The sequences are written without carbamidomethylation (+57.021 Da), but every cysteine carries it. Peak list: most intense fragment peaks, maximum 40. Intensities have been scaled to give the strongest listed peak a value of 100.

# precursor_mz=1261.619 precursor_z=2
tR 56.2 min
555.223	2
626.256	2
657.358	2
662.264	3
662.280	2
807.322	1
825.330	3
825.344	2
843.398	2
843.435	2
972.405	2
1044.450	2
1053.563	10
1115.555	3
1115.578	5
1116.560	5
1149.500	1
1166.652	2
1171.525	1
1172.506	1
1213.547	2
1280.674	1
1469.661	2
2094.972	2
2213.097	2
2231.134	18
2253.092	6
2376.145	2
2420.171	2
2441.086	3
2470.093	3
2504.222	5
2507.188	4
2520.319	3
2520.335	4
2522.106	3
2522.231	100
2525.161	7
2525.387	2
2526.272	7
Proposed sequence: EYPNSAYFAQANLPLADYYLAK
Assignment confidence: very high, 99%
Close rivals: none found
Elemental formula: C119H168N26O35 | Monoisotopic mass: 2521.2165 Da | Intensity explained: 59% | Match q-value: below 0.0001 | Protein: Outer membrane protein assembly factor BamD (bamD, A0A3M7TGE9) | Measured neutral mass: 2521.223 Da | Order taken from the database: E1-Y2, P3-A6, A9-Q10, P14-L15, A16-D17, Y18-A21
What each peak is: 657.358 = y5+; 843.435 = y7+; 1053.563 = y9+; 1166.652 = y10+; 1280.674 = y11+; 1115.555 = y20++; 662.280 = b6+; 825.344 = b7+; 972.405 = b8+; 1171.525 = b10+; 1469.661 = b13+; 2376.145 = b21+; 2213.097 = y20-NH3+; 807.322 = b7-H2O+; 2522.231 = parent+

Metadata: Sample source (organism): Chryseobacterium nematophagum. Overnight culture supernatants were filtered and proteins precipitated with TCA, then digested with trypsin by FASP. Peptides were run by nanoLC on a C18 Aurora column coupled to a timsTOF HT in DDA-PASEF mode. Proteins were cut into peptides with trypsin. The mass spectrometer used for acquisition was timsTOF HT.